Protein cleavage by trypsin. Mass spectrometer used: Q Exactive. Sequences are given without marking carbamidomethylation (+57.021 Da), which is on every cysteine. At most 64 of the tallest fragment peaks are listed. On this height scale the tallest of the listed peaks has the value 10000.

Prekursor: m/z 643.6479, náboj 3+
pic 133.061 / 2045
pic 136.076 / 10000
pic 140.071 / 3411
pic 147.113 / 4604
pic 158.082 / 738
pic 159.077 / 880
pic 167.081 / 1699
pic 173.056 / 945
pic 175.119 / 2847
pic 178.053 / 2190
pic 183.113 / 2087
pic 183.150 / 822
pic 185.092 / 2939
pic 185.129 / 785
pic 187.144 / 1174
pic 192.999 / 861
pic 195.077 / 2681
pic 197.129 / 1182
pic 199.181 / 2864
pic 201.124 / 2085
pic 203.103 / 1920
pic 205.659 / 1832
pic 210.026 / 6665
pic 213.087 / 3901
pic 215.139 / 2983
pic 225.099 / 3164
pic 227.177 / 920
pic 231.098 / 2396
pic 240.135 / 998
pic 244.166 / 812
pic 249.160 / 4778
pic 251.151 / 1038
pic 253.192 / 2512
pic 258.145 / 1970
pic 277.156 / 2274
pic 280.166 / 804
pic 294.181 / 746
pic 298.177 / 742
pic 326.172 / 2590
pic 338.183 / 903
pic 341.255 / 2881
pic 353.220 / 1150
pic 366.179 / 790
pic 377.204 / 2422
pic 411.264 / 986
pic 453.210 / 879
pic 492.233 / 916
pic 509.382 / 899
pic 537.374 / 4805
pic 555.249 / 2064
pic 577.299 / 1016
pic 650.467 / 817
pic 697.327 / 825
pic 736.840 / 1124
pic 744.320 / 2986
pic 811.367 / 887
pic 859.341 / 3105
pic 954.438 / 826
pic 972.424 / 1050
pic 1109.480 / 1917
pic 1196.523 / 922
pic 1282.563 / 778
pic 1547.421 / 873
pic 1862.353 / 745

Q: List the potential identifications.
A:
  ETLIYLSHLDHDDTEK	99%

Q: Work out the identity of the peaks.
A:
147.113  y(1)
377.204  y(3)
492.233  y(4)
744.320  y(6)
859.341  y(7)
972.424  y(8)
1109.480  y(9)
555.249  y(9)++
1196.523  y(10)
736.840  y(12)++
231.098  b(2)
258.145  y(2)-H2O
213.087  b(2)-H2O
326.172  b(3)-H2O
203.103  a(2)
338.183  internal-LSH
366.179  internal-HLD
453.210  internal-SHLD
136.076  immonium Y

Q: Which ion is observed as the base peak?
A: The ion immonium Y gives the peak at m/z 136.076; it corresponds to the immonium ion of tyrosine.

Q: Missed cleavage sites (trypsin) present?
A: There are none.